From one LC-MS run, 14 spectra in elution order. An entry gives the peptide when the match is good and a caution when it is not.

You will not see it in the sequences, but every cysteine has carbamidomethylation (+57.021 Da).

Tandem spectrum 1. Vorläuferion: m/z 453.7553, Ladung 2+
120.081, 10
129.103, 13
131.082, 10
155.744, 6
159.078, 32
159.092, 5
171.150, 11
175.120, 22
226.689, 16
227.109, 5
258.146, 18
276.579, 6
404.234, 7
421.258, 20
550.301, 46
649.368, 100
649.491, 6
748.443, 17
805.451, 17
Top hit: TGVVEFVR 99%
Peptide ends: one end was not made by the enzyme
Order taken from the database: F6-V7
Peak labels:
175.120 y1
421.258 y3
550.301 y4
649.368 y5
748.443 y6
805.451 y7
159.078 b2
258.146 b3
404.234 y3-NH3
131.082 a2
120.081 imm(F)

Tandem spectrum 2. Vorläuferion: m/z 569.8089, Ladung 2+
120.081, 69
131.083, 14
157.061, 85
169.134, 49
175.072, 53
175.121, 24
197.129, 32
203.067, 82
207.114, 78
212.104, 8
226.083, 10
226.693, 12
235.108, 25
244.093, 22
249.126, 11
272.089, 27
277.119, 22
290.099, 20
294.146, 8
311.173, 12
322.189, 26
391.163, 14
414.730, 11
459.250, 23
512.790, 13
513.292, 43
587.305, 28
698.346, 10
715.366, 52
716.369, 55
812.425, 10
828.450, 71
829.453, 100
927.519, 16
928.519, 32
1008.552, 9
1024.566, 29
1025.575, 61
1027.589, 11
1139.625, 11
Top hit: NPVLQQHFR 99%
Peptide ends: one end was not made by the enzyme
Order taken from the database: none
Peak labels:
175.121 y1
322.189 y2
459.250 y3
587.305 y4
715.366 y5
828.450 y6
414.730 y6(2+)
927.519 y7
1024.566 y8
512.790 y8(2+)
212.104 b2
311.173 b3
698.346 y5-NH3
294.146 b3-NH3
120.081 imm(F)

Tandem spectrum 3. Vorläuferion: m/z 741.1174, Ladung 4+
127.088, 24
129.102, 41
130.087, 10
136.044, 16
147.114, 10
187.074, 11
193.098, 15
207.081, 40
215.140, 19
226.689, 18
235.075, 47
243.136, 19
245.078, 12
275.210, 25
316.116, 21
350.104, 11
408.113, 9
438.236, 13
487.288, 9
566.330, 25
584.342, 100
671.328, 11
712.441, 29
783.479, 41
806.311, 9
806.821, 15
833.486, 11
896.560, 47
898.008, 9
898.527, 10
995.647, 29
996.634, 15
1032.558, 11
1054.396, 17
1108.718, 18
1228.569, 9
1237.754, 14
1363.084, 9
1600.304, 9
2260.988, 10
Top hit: AM[Dioxidation]DEM[Oxidation]NGKEIEGEEIEIVLAKPPDKK 85%
Order taken from the database: A1-M2, E4-E9, G12-E14, P23-D24
Peak labels:
147.114 y1
275.210 y2
487.288 y4
584.342 y5
712.441 y6
783.479 y7
896.560 y8
995.647 y9
1108.718 y10
1237.754 y11
833.486 y15(2+)
898.008 y16(2+)
235.075 b2
350.104 b3
1054.396 b9
806.311 b14(2+)
129.102 y1-H2O
130.087 y1-NH3
566.330 y5-H2O
207.081 a2
187.074 internal EG
215.140 internal EI-CO
243.136 internal EI
245.078 internal DE
316.116 internal EGE
408.113 internal M[Dioxidation]DE
438.236 internal KPPD

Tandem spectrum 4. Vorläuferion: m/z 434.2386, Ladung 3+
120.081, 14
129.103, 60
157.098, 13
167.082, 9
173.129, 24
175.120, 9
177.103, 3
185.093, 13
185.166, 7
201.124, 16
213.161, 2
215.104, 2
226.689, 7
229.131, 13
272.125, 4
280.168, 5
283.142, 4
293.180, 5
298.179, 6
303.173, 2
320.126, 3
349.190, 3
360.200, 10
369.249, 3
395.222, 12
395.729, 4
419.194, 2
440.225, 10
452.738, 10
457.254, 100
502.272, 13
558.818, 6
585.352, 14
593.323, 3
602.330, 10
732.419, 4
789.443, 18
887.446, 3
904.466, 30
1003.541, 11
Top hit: PSLVDGFKPGQR 99%
Peptide ends: one end was not made by the enzyme
Order taken from the database: none
Peak labels:
175.120 y1
303.173 y2
360.200 y3
457.254 y4
229.131 y4(2+)
585.352 y5
293.180 y5(2+)
732.419 y6
789.443 y7
395.222 y7(2+)
904.466 y8
452.738 y8(2+)
1003.541 y9
502.272 y9(2+)
558.818 y10(2+)
602.330 y11(2+)
185.093 b2
298.179 b3
440.225 y4-NH3
887.446 y8-NH3
593.323 y11-H2O(2+)
167.082 b2-H2O
280.168 b3-H2O
157.098 a2
173.129 internal SL-CO
185.166 internal LV-CO
201.124 internal SL
213.161 internal LV
215.104 internal VD
272.125 internal VDG
283.142 internal PGQ
320.126 internal DGF
419.194 internal VDGF
120.081 imm(F)

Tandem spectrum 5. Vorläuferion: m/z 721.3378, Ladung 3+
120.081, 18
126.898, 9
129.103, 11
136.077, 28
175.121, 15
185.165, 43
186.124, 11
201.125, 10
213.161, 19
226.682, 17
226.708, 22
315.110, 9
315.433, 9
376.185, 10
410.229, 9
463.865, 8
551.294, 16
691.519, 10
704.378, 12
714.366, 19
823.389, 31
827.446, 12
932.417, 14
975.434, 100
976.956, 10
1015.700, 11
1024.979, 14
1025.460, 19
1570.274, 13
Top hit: IVSGCPLPEACELYYVNR plus a sodium ion in place of a proton (+21.982 Da), site not determined 40%
Peak labels:
175.121 y1
551.294 y4
714.366 y5
827.446 y6
823.389 y13(2+)
975.434 y16(2+)
1024.979 y17(2+)
213.161 b2
185.165 a2
136.077 imm(Y)

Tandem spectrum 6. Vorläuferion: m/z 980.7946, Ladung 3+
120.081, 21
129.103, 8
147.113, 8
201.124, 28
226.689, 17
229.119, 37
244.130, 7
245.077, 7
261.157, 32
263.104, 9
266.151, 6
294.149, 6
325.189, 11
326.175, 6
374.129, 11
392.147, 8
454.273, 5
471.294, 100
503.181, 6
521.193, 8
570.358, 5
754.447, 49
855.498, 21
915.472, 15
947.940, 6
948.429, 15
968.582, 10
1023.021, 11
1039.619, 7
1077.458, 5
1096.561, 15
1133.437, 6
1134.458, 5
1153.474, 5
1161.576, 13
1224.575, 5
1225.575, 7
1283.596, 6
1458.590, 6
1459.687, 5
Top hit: VEFDEEFSGAPVEGAGEEALTPSVPINK and a sodium ion in place of a proton (+21.982 Da), position not fixed by the fragments 90%
Peak labels:
147.113 y1
261.157 y2
471.294 y4
570.358 y5
754.447 y7
855.498 y8
968.582 y9
1039.619 y10
915.472 y18(2+)
1023.021 y21(2+)
1096.561 y22(2+)
229.119 b2
129.103 y1-H2O
244.130 y2-NH3
454.273 y4-NH3
201.124 a2
245.077 internal DE
263.104 internal FD
325.189 internal PIN
392.147 internal EFD
521.193 internal EFDE
120.081 imm(F)

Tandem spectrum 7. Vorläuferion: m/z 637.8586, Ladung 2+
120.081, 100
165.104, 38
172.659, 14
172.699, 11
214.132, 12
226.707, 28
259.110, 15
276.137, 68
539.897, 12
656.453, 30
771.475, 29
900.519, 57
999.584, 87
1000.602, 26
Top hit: FQVEDALALIR 90%
Peptide ends: one end was not made by the enzyme
Order taken from the database: F1-Q2, A6-R11
Peak labels:
656.453 y6
771.475 y7
900.519 y8
999.584 y9
276.137 b2
259.110 b2-NH3
120.081 imm(F)

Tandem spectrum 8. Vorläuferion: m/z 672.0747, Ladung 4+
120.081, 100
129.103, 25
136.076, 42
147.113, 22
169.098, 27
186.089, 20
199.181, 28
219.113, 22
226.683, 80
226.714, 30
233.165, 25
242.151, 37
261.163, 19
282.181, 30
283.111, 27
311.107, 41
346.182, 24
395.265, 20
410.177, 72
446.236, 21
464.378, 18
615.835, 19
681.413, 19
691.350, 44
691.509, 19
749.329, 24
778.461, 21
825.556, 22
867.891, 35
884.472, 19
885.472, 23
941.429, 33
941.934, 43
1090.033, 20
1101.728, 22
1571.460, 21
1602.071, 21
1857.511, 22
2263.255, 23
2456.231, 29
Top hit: M[Oxidation]YVPALIFGQLLTSSNYDDDEKK and a sodium ion in place of a proton (+21.982 Da), position not fixed by the fragments 40%
Peak labels:
147.113 y1
867.891 y15(2+)
941.429 y16(2+)
1090.033 y19(2+)
311.107 b2
410.177 b3
691.350 b6
129.103 y1-H2O
283.111 a2
282.181 internal PAL
395.265 internal PALI
120.081 imm(F)
136.076 imm(Y)
941.934 y16(2+) isotope

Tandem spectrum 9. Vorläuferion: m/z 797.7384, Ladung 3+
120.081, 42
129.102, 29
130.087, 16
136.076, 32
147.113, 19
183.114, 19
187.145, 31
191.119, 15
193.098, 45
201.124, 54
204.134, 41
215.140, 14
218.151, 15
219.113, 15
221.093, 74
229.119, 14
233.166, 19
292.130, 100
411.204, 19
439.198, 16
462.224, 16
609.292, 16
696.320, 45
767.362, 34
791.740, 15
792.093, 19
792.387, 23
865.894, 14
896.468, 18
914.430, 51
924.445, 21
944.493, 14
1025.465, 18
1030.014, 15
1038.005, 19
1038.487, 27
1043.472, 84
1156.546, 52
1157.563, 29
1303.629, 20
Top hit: no peptide assigned

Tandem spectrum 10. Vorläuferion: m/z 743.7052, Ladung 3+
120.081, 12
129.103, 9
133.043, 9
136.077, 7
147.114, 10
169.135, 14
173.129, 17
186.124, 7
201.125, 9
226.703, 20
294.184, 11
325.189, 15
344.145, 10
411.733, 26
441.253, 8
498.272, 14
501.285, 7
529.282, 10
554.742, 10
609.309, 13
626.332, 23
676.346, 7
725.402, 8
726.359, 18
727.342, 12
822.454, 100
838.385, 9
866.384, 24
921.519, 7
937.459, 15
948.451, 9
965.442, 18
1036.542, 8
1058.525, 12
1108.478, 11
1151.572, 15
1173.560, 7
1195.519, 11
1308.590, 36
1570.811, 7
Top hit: not identified

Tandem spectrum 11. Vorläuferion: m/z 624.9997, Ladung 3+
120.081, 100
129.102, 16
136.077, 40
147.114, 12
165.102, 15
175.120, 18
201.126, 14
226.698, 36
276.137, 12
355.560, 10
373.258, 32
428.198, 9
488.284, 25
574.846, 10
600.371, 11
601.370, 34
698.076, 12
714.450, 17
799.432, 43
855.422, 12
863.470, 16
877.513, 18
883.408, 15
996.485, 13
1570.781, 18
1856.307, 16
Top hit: FQEQSQLLYLLDVVR with a sodium ion in place of a proton (+21.982 Da); the site is not settled 90%
Peak labels:
175.120 y1
373.258 y3
488.284 y4
601.370 y5
714.450 y6
877.513 y7
799.432 y13(2+)
863.470 y14(2+)
276.137 b2
883.408 b7
996.485 b8
120.081 imm(F)
136.077 imm(Y)

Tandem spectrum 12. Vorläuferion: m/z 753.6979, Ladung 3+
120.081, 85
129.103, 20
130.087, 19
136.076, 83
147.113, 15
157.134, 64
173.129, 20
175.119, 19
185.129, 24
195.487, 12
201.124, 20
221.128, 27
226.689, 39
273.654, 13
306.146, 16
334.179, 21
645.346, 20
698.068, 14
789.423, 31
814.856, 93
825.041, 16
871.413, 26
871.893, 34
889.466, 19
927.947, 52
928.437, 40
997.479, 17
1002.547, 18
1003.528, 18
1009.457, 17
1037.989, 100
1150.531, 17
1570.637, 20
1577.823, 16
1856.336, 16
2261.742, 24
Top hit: AIGYLIPLMDAEYANYYTR, carrying a sodium ion in place of a proton (+21.982 Da) at an undetermined site 40%
Peak labels:
175.119 y1
1150.531 y9
814.856 y13(2+)
871.413 y14(2+)
927.947 y15(2+)
1009.457 y16(2+)
1037.989 y17(2+)
185.129 b2
157.134 a2
334.179 internal IGY
136.076 imm(Y)

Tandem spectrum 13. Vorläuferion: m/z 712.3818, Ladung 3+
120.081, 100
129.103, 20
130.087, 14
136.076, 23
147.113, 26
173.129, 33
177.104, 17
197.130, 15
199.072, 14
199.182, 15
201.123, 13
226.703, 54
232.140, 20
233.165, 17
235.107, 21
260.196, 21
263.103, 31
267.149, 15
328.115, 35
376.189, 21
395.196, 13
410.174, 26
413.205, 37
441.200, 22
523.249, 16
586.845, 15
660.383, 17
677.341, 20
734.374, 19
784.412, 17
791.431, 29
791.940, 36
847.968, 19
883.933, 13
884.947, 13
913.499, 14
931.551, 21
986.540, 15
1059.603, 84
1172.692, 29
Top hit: ES[Dehydrated]EIIDFFLGASLKDEVLK 40%; alternatively ESE[Dehydrated]IIDFFLGASLKDEVLK 25%; alternatively E[Dehydrated]SEIIDFFLGASLKDEVLK 20%
Peak labels (top candidate):
147.113 y1
260.196 y2
931.551 y8
1059.603 y10
1172.692 y11
586.845 y11(2+)
660.383 y12(2+)
791.431 y14(2+)
847.968 y15(2+)
199.072 b2
328.115 b3
441.200 b4
129.103 y1-H2O
130.087 y1-NH3
413.205 a4
173.129 internal SL-CO
201.123 internal SL
235.107 internal DF-CO
263.103 internal DF
376.189 internal IDF
410.174 internal DFF
120.081 imm(F)

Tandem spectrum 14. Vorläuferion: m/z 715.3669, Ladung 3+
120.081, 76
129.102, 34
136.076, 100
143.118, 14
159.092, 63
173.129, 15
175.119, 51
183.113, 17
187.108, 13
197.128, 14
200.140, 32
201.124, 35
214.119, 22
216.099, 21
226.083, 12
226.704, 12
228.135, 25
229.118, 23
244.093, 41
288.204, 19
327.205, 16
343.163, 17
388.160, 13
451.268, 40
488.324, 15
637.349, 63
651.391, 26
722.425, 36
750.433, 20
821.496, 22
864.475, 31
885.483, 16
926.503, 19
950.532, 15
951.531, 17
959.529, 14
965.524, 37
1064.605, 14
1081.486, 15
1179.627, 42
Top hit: VEM[Oxidation]LDNLLDIEVAYSLLR and a sodium ion in place of a proton (+21.982 Da), position not fixed by the fragments 90%
Peak labels:
175.119 y1
288.204 y2
488.324 y4
651.391 y5
722.425 y6
821.496 y7
950.532 y8
229.118 b2
1081.486 b9
637.349 y11-H2O(2+)
201.124 a2
136.076 imm(Y)
951.531 y8 isotope

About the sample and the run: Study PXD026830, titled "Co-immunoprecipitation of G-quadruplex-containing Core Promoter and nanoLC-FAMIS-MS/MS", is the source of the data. The sample under study is from Homo sapiens. Sample conditions: strain: HEK293T; material: nuclear extract; extract: pull-down with biotinylated G4-containing core promoter DNA; treatment: TMPyP4; dose: 20 µM. Proteins were digested with trypsin. Fragmentation by HCD; spectra measured on Orbitrap Exploris 480.